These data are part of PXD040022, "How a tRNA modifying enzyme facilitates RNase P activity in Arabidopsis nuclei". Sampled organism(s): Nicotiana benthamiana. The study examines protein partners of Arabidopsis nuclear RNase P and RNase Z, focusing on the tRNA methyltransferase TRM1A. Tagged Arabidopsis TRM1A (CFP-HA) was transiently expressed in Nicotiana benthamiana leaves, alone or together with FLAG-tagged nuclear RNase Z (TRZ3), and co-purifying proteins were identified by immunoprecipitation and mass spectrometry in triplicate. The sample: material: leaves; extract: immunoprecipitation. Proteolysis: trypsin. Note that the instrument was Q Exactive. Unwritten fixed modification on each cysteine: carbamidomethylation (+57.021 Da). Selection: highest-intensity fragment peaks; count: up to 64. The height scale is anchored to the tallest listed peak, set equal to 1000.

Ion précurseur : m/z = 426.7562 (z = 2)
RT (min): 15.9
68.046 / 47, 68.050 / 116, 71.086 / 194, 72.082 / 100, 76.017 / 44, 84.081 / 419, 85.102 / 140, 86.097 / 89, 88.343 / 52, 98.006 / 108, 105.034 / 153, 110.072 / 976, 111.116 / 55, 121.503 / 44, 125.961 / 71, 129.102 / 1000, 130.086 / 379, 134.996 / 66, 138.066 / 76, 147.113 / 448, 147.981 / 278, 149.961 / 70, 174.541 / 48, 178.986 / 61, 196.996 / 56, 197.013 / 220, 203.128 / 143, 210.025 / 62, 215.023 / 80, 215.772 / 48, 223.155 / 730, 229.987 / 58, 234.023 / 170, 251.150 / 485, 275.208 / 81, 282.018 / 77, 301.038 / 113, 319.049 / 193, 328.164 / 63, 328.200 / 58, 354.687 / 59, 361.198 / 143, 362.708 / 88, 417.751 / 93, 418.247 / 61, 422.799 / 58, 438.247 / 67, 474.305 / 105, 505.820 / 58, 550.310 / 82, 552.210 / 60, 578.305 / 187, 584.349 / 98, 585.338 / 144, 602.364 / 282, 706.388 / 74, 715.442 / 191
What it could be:
1. HIQAGAKK (fair)
2. HLQAGAKK (speculative)
Fragment annotation (best match): 84.081 = imm K-NH3, 86.097 = imm L/I, 110.072 = imm H, 129.102 = y1-H2O, 130.086 = y1-NH3, 147.113 = y1, 223.155 = a2, 251.150 = b2, 275.208 = y2, 328.164 = int QAGA, 328.200 = int AGAK, 361.198 = b3-H2O, 417.751 = p-H2O 2+, 418.247 = p-NH3 2+, 474.305 = y5, 550.310 = a6, 578.305 = b6, 585.338 = y6-NH3, 602.364 = y6, 706.388 = b7, 715.442 = y7